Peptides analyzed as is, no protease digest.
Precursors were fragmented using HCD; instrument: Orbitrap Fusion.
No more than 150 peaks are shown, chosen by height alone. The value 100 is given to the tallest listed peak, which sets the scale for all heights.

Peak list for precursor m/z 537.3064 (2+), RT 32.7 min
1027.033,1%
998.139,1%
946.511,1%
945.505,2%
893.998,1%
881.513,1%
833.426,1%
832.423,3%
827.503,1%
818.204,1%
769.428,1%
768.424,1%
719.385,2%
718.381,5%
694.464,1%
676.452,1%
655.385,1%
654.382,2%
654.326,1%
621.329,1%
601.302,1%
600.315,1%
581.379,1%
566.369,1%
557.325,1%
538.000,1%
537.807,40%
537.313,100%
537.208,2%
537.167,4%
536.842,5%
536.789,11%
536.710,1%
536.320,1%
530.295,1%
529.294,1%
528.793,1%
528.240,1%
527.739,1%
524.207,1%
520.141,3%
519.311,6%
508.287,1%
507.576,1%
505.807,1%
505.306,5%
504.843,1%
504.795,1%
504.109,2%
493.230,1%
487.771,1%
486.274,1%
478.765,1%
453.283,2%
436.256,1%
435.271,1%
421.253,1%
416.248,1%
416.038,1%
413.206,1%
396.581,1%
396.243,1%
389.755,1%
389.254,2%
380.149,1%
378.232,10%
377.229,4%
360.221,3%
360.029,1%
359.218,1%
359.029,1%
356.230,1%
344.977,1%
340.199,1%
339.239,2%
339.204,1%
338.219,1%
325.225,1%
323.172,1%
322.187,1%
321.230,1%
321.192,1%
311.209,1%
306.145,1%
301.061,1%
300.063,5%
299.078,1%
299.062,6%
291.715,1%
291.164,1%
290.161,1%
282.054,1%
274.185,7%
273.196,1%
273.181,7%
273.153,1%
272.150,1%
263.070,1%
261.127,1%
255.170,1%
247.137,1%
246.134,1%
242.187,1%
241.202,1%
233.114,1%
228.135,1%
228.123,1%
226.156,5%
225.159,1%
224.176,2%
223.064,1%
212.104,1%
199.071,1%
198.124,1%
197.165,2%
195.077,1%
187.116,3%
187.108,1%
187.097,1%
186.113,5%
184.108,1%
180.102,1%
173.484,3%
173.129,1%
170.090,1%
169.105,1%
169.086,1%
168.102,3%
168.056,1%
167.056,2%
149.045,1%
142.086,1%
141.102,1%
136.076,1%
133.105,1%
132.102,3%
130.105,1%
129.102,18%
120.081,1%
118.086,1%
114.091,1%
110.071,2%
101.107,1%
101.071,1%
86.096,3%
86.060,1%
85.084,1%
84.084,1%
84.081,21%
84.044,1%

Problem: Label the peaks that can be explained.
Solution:
  118.086 y(1)+
  233.114 y(2)+
  380.149 y(3)+
  493.230 y(4)+
  621.329 y(5)+
  718.381 y(6)+
  832.423 y(7)+
  945.505 y(8)+
  242.187 b(2)+
  356.230 b(3)+
  453.283 b(4)+
  581.379 b(5)+
  694.464 b(6)+
  421.253 b(7)++
  478.765 b(8)++
  654.382 y(6)-CH4SO+
  768.424 y(7)-CH4SO+
  881.513 y(8)-CH4SO+
  224.176 b(2)-H2O+
  225.159 b(2)-NH3+
  338.219 b(3)-H2O+
  339.204 b(3)-NH3+
  435.271 b(4)-H2O+
  436.256 b(4)-NH3+
  676.452 b(6)-H2O+
  101.107 a(1)+
  505.306 parent-CH4SO++
  528.793 parent-NH3++
  84.081 imm(K-NH3)
  86.096 imm(L/I)
  85.084 imm(K-NH3) isotope
  505.807 parent-CH4SO++ isotope
  529.294 parent-NH3++ isotope
  655.385 y(6)-CH4SO+ isotope
  719.385 y(6)+ isotope
  769.428 y(7)-CH4SO+ isotope
  833.426 y(7)+ isotope
  946.511 y(8)+ isotope

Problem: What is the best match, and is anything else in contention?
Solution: KLNPKIM[Oxidation]DV [almost certain, 99%]

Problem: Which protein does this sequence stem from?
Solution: Tensin-3 (TNS3, Q68CZ2), residues 63 to 71.

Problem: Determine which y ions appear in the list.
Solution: y1, y2, y3, y4, y5, y6, y7 and y8.

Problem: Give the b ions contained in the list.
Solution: b2, b3, b4, b5, b6, b7 and b8.